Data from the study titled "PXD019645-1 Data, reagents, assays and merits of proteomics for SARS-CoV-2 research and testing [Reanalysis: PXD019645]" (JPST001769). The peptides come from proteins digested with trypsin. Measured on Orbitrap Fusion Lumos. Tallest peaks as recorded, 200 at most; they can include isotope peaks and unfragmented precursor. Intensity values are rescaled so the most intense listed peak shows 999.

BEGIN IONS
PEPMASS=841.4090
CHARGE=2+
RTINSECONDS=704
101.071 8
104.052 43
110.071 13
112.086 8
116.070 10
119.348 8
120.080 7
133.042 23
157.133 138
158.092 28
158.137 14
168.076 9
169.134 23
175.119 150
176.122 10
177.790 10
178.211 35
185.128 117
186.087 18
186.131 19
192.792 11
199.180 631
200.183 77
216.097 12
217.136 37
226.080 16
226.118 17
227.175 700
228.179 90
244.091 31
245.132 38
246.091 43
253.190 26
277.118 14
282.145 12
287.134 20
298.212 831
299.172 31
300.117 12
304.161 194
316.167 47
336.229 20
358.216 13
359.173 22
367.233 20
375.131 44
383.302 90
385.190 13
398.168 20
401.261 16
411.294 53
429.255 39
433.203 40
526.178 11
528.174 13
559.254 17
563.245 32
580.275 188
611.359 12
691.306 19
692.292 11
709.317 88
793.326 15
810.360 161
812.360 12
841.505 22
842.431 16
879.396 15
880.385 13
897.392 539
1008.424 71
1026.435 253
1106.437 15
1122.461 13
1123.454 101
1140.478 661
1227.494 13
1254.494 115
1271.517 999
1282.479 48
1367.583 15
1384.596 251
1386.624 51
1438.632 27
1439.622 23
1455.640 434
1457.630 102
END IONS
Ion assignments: 1271.517 y10, 298.212 b3, 227.175 b2, 1140.478 y9, 199.180 a2, 897.392 y7, 1455.640 y12, 1026.435 y8, 1384.596 y11, 304.161 y2, 580.275 y4, 810.360 y6, 175.119 y1, 157.133 IA-CO internal, 185.128 IA internal, 1254.494 y10-NH3, 1123.454 y9-NH3, 228.179 b2 13C, 383.302 a4, 709.317 y5, 200.183 a2 13C, 1008.424 y8-H2O, 411.294 b4, 316.167 AIM internal, 375.131 MNE internal, 104.052 immonium M, 246.091 MN internal, 433.203 y3, 429.255 IAIM internal, 245.132 IM internal, 217.136 IM-CO internal, 563.245 y4-NH3, 244.091 NE internal, 158.092 y1-NH3, 359.173 IMN internal, 287.134 y2-NH3, 691.306 y5-H2O, 186.131 IA internal 13C, 226.080 NE-H2O internal, 1367.583 y11-NH3, 277.118 EF internal, 158.137 IA-CO internal 13C, 1122.461 y9-H2O, 216.097 NE-CO internal, 692.292 y5-NH3, 176.122 y1 13C, 112.086 immonium R-NH3, 120.080 immonium F
Sequence: IIAIMNESTEFEER
ID confidence: firm, 99%
PTMs: none; Formula: C72H116N18O26S; Theoretical neutral mass: 1680.8029 Da; Mass error: +0.3 ppm; Intensity explained: 90%; Bonds covered: 12 of 13; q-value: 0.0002; Residues whose order the peaks leave open: none